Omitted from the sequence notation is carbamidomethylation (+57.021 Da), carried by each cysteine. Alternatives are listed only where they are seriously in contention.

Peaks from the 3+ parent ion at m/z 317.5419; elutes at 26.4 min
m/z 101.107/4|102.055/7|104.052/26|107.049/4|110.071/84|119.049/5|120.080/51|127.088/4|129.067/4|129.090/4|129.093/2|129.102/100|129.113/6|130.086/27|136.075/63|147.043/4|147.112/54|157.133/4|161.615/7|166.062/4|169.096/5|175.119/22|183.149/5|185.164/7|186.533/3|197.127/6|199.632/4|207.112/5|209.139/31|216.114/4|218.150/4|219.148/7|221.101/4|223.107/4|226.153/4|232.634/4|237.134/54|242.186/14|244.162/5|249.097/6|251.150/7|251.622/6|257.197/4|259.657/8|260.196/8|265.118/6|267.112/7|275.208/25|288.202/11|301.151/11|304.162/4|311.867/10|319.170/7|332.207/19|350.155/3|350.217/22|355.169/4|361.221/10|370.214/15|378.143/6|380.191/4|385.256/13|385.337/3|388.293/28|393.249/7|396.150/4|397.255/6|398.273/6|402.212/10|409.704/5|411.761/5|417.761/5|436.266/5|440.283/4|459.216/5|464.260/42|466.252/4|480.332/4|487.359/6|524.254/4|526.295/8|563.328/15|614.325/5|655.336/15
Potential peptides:
  HVLNVLKK, probability 0.99
Modifications: none
Precursor mass error: -3.6 ppm
Matched intensity: 51%
Bonds covered: 6 of 7
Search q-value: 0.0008
Stretches of unproven order: H1-V2
Fragment annotation: 129.102 y1-H2O, 110.071 immonium H, 237.134 b2, 147.112 y1, 464.260 b4, 209.139 a2, 388.293 y3, 130.086 y1-NH3, 275.208 y2, 350.217 b3, 332.207 b3-H2O, 563.328 b5, 311.867 precursor-NH3^3+, 487.359 y4, 436.266 a4, 257.197 y2-H2O, 440.283 internal-LNVL, 101.107 immonium K, 232.634 b4^2+

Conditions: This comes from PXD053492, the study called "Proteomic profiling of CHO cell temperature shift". This one is from Cricetulus griseus. The sample: strain: CHO-K1 (monoclonal antibody producing); material: cells; medium: SFM-II; treatment: temperature shift to 31 °C. The peptides result from digestion with trypsin. Fragmentation: HCD; instrument: Orbitrap Eclipse.